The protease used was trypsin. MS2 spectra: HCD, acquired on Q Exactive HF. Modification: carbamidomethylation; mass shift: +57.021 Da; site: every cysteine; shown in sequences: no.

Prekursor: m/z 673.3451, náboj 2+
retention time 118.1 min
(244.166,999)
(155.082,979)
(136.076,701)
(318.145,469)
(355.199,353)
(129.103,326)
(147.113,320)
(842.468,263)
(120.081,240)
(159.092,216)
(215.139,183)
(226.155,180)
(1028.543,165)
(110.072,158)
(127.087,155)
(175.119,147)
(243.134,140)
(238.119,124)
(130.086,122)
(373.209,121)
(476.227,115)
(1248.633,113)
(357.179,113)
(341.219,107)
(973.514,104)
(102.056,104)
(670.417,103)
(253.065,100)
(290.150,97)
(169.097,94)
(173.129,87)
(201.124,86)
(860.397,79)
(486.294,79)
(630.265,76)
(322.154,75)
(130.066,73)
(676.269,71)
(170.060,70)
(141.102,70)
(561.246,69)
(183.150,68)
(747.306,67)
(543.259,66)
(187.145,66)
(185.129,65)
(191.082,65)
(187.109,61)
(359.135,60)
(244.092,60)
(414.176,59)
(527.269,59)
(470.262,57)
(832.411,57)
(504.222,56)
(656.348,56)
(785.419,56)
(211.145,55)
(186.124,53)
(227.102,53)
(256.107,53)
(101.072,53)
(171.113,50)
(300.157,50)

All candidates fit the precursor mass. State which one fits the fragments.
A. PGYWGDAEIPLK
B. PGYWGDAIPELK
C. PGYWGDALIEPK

Result: C, PGYWGDALIEPK. In terms of matched b and y ions, the counts are 11 for A, 13 for B and 15 for C.

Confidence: confident
What each peak is: 102.056 imm. E, 127.087 a(2)+, 129.103 y(1)-H2O+, 130.086 y(1)-NH3+, 136.076 imm. Y, 147.113 y(1)+, 155.082 b(2)+, 159.092 imm. W, 185.129 internal AL, 215.139 internal IE-CO, 226.155 y(2)-H2O+, 227.102 internal EP, 243.134 internal IE, 244.092 internal GDA, 244.166 y(2)+, 290.150 a(3)+, 300.157 internal DAL, 318.145 b(3)+, 355.199 y(3)-H2O+, 357.179 internal GDAL, 359.135 internal WGD, 373.209 y(3)+, 476.227 a(4)+, 486.294 y(4)+, 504.222 b(4)+, 561.246 b(5)+, 670.417 y(6)+, 676.269 b(6)+, 747.306 b(7)+, 842.468 y(8)+, 860.397 b(8)+, 1028.543 y(9)+, 1248.633 y(11)+